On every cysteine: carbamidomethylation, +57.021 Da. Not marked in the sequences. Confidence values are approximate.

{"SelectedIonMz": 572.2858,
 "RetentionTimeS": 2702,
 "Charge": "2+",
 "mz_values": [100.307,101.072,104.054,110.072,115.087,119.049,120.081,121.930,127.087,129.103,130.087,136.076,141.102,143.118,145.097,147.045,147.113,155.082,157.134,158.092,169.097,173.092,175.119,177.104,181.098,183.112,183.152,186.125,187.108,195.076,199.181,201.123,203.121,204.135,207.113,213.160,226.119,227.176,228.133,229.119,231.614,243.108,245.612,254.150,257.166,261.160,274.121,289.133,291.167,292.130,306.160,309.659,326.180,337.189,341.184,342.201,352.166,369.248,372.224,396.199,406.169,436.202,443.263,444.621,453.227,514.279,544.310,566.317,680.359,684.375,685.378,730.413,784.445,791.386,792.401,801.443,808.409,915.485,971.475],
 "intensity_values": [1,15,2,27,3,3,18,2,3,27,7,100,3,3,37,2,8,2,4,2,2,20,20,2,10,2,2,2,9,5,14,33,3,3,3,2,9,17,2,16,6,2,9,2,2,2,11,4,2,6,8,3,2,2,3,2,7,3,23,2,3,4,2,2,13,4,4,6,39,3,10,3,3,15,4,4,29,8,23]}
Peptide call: TAYQNLFMR
Chance of being right: 99%
PTMs: none
Chemical formula: C51H78N14O14S
Calculated mass: 1142.5543 Da
Precursor mass error: +2.4 ppm
Intensity explained: 51%
Cleavages seen: 7 of 8
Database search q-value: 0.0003
Source protein: Methyl-accepting chemotaxis protein (TPE_1165, S5ZU23)
Position in protein: 153-161
Neutral mass: 1142.557 Da
Assignments: 101.072 -> Q immonium | 104.054 -> M immonium | 120.081 -> F immonium | 136.076 -> Y immonium | 145.097 -> a2 | 155.082 -> b2-H2O | 158.092 -> y1-NH3 | 173.092 -> b2 | 175.119 -> y1 | 228.133 -> internal NL | 243.108 -> internal QN | 261.160 -> internal LF | 289.133 -> y2-NH3 | 292.130 -> internal YQ | 306.160 -> y2 | 396.199 -> y6-NH3(2+) | 436.202 -> y3-NH3 | 453.227 -> y3 | 566.317 -> y4 | 680.359 -> y5 | 791.386 -> y6-NH3 | 808.409 -> y6 | 971.475 -> y7
Probable second peptide in the scan: DLLASVTAPQK, charge 2, m/z 571.83; its peaks: 147.113 -> y1 | 229.119 -> b2 | 342.201 -> b3 | 372.224 -> y3 | 443.263 -> y4 | 544.310 -> y5 | 730.413 -> y7 | 801.443 -> y8

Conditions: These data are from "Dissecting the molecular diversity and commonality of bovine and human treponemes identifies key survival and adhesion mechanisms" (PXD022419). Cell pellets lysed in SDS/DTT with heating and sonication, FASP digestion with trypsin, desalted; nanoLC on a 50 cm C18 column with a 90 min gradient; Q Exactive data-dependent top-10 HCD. Recorded for this sample: organism: Treponema pedis; material: cell pellet. Peptides were produced with trypsin as the protease. The measurements were made on Q Exactive.